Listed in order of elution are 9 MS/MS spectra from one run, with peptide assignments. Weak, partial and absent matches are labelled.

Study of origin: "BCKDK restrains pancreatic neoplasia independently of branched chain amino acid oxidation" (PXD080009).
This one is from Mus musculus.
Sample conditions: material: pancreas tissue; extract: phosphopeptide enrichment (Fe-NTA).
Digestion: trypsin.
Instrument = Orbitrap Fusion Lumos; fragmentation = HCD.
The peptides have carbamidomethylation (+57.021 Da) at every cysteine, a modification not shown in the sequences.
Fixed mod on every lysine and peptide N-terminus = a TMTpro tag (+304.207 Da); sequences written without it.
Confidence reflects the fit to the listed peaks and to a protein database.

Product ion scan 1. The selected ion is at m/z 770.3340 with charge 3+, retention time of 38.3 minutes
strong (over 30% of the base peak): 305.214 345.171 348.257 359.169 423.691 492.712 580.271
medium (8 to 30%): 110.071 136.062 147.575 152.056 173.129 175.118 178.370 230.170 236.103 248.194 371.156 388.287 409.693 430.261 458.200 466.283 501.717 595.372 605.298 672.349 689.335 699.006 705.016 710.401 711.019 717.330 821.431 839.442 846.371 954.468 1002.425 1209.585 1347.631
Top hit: CDHES(ph)SPGTDEDKSG
Confidence: moderate
Close rivals: CDHESS(ph)PGTDEDKSG (very weak)
Same sequence; the site is what is uncertain.
Fragment ions for the first candidate: imm. H (110.071), whole tag (305.214), b3^2 (359.169), PGTD internal (371.156), b4^2 (423.691), b5-H3PO4^2 (458.200), b6-H3PO4^2 (501.717), b2 (580.271), y3 (595.372), y9^2 (605.298), a3 (689.335), y4 (710.401), b3 (717.330), y5-H2O (821.431), y5 (839.442), b4 (846.371), y6 (954.468), b6-H3PO4 (1002.425), y9 (1209.585)

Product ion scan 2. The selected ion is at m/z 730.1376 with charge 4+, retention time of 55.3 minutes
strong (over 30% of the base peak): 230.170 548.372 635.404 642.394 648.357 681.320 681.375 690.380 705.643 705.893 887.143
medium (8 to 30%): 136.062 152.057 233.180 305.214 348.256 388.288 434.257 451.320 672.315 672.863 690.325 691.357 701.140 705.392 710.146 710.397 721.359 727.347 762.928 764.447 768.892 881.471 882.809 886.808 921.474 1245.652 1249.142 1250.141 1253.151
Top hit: EQEKGDGS(ph)DSKESPK
Confidence: very strong
Monoisotopic mass: 2916.5224 Da
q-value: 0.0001
Fragment ions: whole tag (305.214), b1 (434.257), y1 (451.320), y2 (548.372), y3 (635.404), y6^2 (642.394), b6^2 (648.357), b3 (691.357), precursor-H3PO4^4 (705.643), precursor-H3PO4^4 M+1 (705.893), y9-H3PO4^2 (762.928), y4 (764.447), b9-H3PO4^2 (768.892)

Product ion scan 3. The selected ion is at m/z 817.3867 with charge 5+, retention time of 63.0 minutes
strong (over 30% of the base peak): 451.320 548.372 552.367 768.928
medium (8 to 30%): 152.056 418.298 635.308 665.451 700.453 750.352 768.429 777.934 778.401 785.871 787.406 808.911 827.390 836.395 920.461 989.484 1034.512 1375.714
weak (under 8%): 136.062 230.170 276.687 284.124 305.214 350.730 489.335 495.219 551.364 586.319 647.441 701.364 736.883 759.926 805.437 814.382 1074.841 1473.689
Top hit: RRT(ph)PMQDTEATPGEQT(ph)PDRPQSGSGGSELTK
Confidence: very weak
Close rivals: RRT(ph)PMQDTEATPGEQTPDRPQSGSGGS(ph)ELTK (very weak); RRT(ph)PMQDTEATPGEQTPDRPQS(ph)GSGGSELTK (very weak); RRT(ph)PMQDTEATPGEQTPDRPQSGS(ph)GGSELTK (very weak)
Same sequence; the site is what is uncertain.
Fragment ions for the first candidate: y2^2 (276.687), PGE internal (284.124), whole tag (305.214), b3-H3PO4^2 (350.730), y1 (451.320), y2 (552.367), b7-H3PO4^2 (586.319), b7^2 (635.308), y3-H2O (647.441), y3 (665.451), b3-H3PO4 (700.453), b9-H3PO4^2 (701.364), b10-H3PO4^2 (736.883), b9^2 (750.352), b10^2 (785.871), b11-H3PO4^2 (787.406), b11-H2O^2 (827.390), b11^2 (836.395)

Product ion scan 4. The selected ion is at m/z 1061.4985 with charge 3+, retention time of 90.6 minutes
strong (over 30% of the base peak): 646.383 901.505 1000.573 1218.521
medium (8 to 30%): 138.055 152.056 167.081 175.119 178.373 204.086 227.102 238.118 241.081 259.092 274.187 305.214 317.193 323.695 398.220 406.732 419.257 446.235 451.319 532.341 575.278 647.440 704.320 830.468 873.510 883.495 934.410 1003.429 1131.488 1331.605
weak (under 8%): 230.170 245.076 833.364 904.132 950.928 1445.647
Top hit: NLNPSAVPSPETQNLSQS(ph)TEEEEAAR
Confidence: strong
Monoisotopic mass: 3181.4737 Da
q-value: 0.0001
Fragment ions: y1 (175.119), PE internal (227.102), EE-H2O internal (241.081), EE internal (259.092), whole tag (305.214), y3 (317.193), b1 (419.257), y4 (446.235), b2 (532.341), y5 (575.278), b3 (646.383), y6 (704.320), b5 (830.468), y7 (833.364), a6 (873.510), b6-H2O (883.495), b6 (901.505), y8 (934.410), y17-H3PO4^2 (950.928), b7 (1000.573), y9-H3PO4 (1003.429), y10-H3PO4 (1131.488), y11-H3PO4 (1218.521), y12-H3PO4 (1331.605), y13-H3PO4 (1445.647)

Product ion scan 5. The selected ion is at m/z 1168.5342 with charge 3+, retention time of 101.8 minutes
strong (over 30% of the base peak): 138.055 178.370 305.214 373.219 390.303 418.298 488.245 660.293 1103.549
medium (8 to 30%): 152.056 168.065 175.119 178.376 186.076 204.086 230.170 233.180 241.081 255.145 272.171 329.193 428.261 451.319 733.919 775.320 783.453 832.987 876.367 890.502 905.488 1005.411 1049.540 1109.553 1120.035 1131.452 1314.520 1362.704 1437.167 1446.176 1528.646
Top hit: LPSSTDKEVVDTLS(ph)NGS(ph)ETDGDDTPR
Confidence: weak
Close rivals: LPSSTDKEVVDT(ph)LSNGS(ph)ETDGDDTPR (very weak)
Same sequence; the site is what is uncertain.
Fragment ions for the first candidate: y1 (175.119), y2-NH3 (255.145), y2 (272.171), whole tag (305.214), y3 (373.219), a1 (390.303), b1 (418.298), y4 (488.245), y6 (660.293), b8^2 (733.919), y7 (775.320), b9^2 (783.453), b10^2 (832.987), y8 (876.367), b11^2 (890.502), b6 (905.488), y9 (1005.411), y11-H3PO4 (1131.452)

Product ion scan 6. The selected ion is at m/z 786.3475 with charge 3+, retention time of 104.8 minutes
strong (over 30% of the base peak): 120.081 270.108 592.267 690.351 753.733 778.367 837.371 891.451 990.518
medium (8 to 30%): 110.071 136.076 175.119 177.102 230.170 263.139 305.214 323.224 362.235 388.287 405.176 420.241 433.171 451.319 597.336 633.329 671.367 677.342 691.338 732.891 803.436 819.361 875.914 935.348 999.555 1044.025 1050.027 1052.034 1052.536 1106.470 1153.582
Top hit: DSS(ph)TCPGDYVLSVSENSR
Confidence: weak
Close rivals: DS(ph)STCPGDYVLSVSENSR (very weak); DSST(ph)CPGDYVLSVSENSR (very weak)
Same sequence; the site is what is uncertain.
Fragment ions for the first candidate: imm. Y (136.076), y1 (175.119), PGD internal (270.108), whole tag (305.214), b1 (420.241), PGDY internal (433.171), y5 (592.267), b4-H3PO4 (677.342), y6 (691.338), y7 (778.367), b5-H3PO4 (837.371), y8 (891.451), b5 (935.348), y9 (990.518), b8-H3PO4 (1106.470), y10 (1153.582)

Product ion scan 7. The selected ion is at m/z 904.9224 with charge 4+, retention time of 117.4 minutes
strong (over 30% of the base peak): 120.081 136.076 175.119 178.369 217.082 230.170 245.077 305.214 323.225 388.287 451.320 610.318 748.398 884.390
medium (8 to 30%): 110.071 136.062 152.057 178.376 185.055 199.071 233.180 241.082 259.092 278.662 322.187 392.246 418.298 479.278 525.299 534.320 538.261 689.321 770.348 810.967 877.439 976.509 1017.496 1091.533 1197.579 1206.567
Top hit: SSMCNLQPLGQDRNS(ph)LADLDSQLQEQER
Confidence: strong
Close rivals: SSMCNLQPLGQDRNSLADLDS(ph)QLQEQER (very weak)
Same sequence; the site is what is uncertain.
Monoisotopic mass: 3615.6619 Da
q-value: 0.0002
Fragment ions for the first candidate: y1 (175.119), whole tag (305.214), b1 (392.246), b2 (479.278), b3 (610.318), y5 (689.321), b4 (770.348), b5 (884.390), y8 (1017.496), y21-H3PO4^2 (1197.579)

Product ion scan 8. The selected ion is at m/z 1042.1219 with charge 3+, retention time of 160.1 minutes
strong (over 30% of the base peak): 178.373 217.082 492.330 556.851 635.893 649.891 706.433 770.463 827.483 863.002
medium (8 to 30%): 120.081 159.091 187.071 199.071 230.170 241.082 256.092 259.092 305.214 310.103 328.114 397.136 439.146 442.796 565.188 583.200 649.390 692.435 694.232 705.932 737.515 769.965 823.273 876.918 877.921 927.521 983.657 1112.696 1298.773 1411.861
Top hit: KFVEWLQNAEEESES(ph)EGEES(ph)
Confidence: weak
Close rivals: KFVEWLQNAEEES(ph)ESEGEES(ph) (weak); KFVEWLQNAEEES(ph)ES(ph)EGEES (very weak)
Same sequence; the site is what is uncertain.
Fragment ions for the first candidate: imm. F (120.081), imm. W (159.091), EG internal (187.071), y2-H3PO4 (217.082), EE-H2O internal (241.082), EE internal (259.092), whole tag (305.214), b2^2 (442.796), b3^2 (492.330), b4^2 (556.851), b5^2 (649.891), b6^2 (706.433), b1 (737.515), b7^2 (770.463), b8^2 (827.483), b9^2 (863.002), b10^2 (927.521), b3 (983.657), b4 (1112.696), b5 (1298.773), b6 (1411.861)

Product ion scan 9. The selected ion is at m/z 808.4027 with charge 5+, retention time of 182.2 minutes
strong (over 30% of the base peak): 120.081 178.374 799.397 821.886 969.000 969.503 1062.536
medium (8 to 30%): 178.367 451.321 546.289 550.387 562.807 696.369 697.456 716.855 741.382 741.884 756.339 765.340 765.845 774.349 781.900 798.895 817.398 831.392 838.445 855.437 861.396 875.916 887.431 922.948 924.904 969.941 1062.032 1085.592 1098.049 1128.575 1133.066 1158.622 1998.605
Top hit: TS(ph)SEDLRDATSLLAAGEGGLLDEVEPLRPDELER
Confidence: very weak
Close rivals: T(ph)SSEDLRDATSLLAAGEGGLLDEVEPLRPDELER (very weak); TSS(ph)EDLRDATSLLAAGEGGLLDEVEPLRPDELER (very weak); TSSEDLRDATS(ph)LLAAGEGGLLDEVEPLRPDELER (very weak)
Same sequence; the site is what is uncertain.
Fragment ions for the first candidate: y4 (546.289), y9^2 (562.807), y12^2 (741.382), y12^2 M+1 (741.884), b11-H2O^2 (765.340), b11-H2O^2 M+1 (765.845), b11^2 (774.349), b12-H3PO4^2 (781.900), y13^2 (798.895), y13^2 M+1 (799.397), b12-H2O^2 (821.886), b13-H3PO4^2 (838.445), y14^2 (855.437), b13^2 (887.431), b14^2 (922.948), y17^2 (969.000), y17^2 M+1 (969.503), y19^2 (1062.032), y19^2 M+1 (1062.536), y21^2 (1133.066)